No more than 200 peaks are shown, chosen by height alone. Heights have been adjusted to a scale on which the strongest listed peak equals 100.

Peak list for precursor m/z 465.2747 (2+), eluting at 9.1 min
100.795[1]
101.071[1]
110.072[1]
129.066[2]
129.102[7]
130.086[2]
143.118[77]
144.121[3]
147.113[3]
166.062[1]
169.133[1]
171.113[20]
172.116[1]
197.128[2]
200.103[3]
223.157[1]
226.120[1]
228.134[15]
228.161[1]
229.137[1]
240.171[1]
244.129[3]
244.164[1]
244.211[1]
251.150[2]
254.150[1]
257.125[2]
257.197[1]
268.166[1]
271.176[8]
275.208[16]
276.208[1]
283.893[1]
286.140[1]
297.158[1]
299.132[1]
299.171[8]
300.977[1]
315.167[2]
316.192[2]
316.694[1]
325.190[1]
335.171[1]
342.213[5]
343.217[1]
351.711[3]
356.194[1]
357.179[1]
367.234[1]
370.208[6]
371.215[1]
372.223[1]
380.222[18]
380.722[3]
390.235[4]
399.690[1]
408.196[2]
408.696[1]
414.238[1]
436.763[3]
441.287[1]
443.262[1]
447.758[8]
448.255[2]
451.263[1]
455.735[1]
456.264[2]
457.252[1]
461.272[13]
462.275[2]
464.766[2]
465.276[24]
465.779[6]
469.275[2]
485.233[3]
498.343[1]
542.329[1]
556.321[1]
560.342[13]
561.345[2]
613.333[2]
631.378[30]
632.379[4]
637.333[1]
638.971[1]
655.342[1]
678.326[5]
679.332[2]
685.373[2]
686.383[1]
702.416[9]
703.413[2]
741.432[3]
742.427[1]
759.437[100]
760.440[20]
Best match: GIGAAVADKK - confident
Modifications: none | Chemical formula: C40H72N12O13 | Calculated monoisotopic mass: 928.5342 Da | Precursor error: +0.7 ppm | Intensity explained: 88% | Bond coverage: 9 of 9 | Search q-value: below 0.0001 | From protein: Large ribosomal subunit protein uL5 (rplE, F0RF04) | Location: 42-51 | Precursor neutral mass: 928.535 Da
Explained peaks: 101.071 -> GA-CO internal, 129.066 -> GA internal, 129.102 -> y1-H2O, 130.086 -> y1-NH3, 143.118 -> a2, 144.121 -> a2 13C, 147.113 -> y1, 171.113 -> b2, 172.116 -> b2 13C, 200.103 -> GAA internal, 228.134 -> b3, 229.137 -> b3 13C, 244.129 -> DK internal, 257.197 -> y2-H2O, 271.176 -> a4, 275.208 -> y2, 276.208 -> y2 13C, 286.140 -> VAD internal, 299.171 -> b4, 315.167 -> ADK internal, 316.192 -> y6^2+, 316.694 -> y6^2+ 13C, 342.213 -> a5, 343.217 -> a5 13C, 351.711 -> y7^2+, 357.179 -> AVAD internal, 370.208 -> b5, 371.215 -> b5 13C, 372.223 -> y3-H2O, 380.222 -> y8^2+, 380.722 -> y8^2+ 13C, 390.235 -> y3, 414.238 -> VADK internal, 436.763 -> y9^2+, 443.262 -> y4-H2O, 451.263 -> b6-H2O, 461.272 -> y4, 462.275 -> y4 13C, 465.276 -> p^2+, 465.779 -> p^2+ 13C, 469.275 -> b6, 542.329 -> y5-H2O, 560.342 -> y5, 561.345 -> y5 13C, 631.378 -> y6, 632.379 -> y6 13C, 637.333 -> b8-H2O, 655.342 -> b8, 702.416 -> y7, 703.413 -> y7 13C, 741.432 -> y8-H2O, 759.437 -> y8, 760.440 -> y8 13C

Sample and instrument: Species listed for the study: Cellulophaga lytica and Pseudosulfitobacter pseudonitzschiae. The sample: material: cells from agar colonies; medium: RMAR agar (1.2% agar). The sample was digested using trypsin. Acquisition details: instrument Orbitrap Exploris 480, fragmentation HCD.